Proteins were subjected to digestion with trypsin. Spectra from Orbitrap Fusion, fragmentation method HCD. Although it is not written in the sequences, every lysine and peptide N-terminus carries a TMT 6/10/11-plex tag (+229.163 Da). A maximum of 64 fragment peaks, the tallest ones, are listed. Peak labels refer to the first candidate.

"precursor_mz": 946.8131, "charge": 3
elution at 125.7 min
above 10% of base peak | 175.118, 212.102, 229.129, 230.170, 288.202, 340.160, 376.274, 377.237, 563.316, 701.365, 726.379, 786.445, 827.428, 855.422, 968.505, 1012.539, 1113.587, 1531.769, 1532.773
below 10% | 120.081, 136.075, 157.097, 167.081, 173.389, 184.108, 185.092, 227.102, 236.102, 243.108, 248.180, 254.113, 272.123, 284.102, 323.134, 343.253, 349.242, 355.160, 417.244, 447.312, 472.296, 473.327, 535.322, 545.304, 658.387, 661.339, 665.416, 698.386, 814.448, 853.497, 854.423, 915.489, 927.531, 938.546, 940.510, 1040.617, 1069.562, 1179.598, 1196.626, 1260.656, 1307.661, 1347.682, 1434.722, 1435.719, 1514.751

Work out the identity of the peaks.
120.081 immonium F, 136.075 immonium Y, 157.097 internal PS-CO, 167.081 internal PS-H2O, 175.118 y1, 184.108 internal PN-CO, 185.092 internal PS, 212.102 internal PN, 227.102 internal PE, 230.170 intact tag, 243.108 internal NQ, 254.113 internal PSS-H2O, 272.123 internal PSS, 288.202 y2, 340.160 internal PNQ, 349.242 a1, 355.160 internal PEQ, 377.237 b1, 417.244 y3, 535.322 a2, 545.304 y4, 563.316 b2, 658.387 y5, 698.386 a3, 726.379 b3, 786.445 y6, 827.428 a4, 855.422 b4, 915.489 y7, 940.510 a5, 968.505 b5, 1012.539 y8, 1113.587 y9, 1179.598 b7, 1260.656 y10, 1307.661 b8, 1347.682 y11, 1434.722 y12, 1435.719 y12 13C, 1514.751 y13-NH3, 1531.769 y13, 1532.773 y13 13C

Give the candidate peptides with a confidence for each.
  FWYELPNQPSSFTPEQLQEIR (99%)

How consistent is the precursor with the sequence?
The error is -1.9 ppm, given a calculated m/z of 946.8149.

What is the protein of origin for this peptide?
Curly Su (cysu, Q9VEJ9), residues 656 to 676.

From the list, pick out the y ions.
y1, y2, y3, y4, y5, y6, y7, y8, y9, y10, y11, y12 and y13.

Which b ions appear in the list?
b1, b2, b3, b4, b5, b7 and b8.